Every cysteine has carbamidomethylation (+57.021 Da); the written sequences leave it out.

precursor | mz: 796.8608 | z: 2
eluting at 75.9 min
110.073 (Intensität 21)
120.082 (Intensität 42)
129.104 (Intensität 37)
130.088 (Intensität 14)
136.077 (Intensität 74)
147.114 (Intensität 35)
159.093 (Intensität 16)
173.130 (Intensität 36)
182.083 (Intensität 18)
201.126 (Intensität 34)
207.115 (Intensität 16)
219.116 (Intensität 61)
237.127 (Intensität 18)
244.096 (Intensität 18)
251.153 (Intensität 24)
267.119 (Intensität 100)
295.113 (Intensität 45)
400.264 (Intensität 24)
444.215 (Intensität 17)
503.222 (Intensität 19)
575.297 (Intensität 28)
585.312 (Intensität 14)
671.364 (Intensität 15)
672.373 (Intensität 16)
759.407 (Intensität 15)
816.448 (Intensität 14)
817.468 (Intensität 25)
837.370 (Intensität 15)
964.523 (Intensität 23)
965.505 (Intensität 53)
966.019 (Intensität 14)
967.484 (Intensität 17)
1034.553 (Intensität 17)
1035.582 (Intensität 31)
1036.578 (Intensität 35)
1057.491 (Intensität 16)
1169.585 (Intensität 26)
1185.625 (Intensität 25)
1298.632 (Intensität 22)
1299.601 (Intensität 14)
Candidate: YMEGFNDELEAFK 0.25
Observed mass: 1591.707 Da
Fragment annotation: 120.082 [Imm-F]; 129.104 [y1-H2O]; 130.088 [y1-NH3]; 136.077 [Imm-Y]; 147.114 [y1]; 267.119 [a2]; 295.113 [b2]

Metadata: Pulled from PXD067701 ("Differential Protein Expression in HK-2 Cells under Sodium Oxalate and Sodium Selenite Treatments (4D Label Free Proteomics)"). Taxon: Homo sapiens. The sample: strain: HK-2; material: cells. Peptides were produced with trypsin as the protease. Instrument: Q Exactive; fragmentation: HCD.